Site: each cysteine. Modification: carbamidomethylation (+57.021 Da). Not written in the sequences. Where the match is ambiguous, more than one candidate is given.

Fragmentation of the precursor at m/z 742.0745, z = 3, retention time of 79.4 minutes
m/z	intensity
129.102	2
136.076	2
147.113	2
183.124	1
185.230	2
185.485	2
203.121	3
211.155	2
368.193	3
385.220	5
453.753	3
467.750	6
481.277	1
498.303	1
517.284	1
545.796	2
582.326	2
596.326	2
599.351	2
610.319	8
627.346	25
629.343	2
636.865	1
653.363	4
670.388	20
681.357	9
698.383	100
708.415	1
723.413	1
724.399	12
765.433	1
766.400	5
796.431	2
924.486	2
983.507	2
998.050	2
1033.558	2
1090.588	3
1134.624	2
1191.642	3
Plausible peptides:
- MVELRHPAVGPIQAHQEALK [fairly high, 90%]
Monoisotopic mass: 2223.1946 Da
Error: +3.2 ppm
Intensity explained: 15%
Observed mass: 2223.202 Da
Order taken from the database: M1-R5, P7-A8, P11-I12, A14-L19
Labelled peaks:
  467.75 b8^2
  766.40 b6
  1191.64 y11
  1090.59 b10
  203.12 a2
  924.49 y8
  1033.56 b9
  1134.62 y10
  147.11 y1
  796.43 y7
  545.80 b10^2
  596.33 y11^2
  129.10 y1-H2O
  629.34 b5
  517.28 b9^2

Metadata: In terms of species, the sample is from Homo sapiens. Experimental condition: material: stimulated saliva; extract: LysC and trypsin digest; method: nano-LC C18 reversed phase, Q Exactive HF, top12 DDA HCD. The proteins underwent trypsin digestion. The spectra were recorded with HCD fragmentation.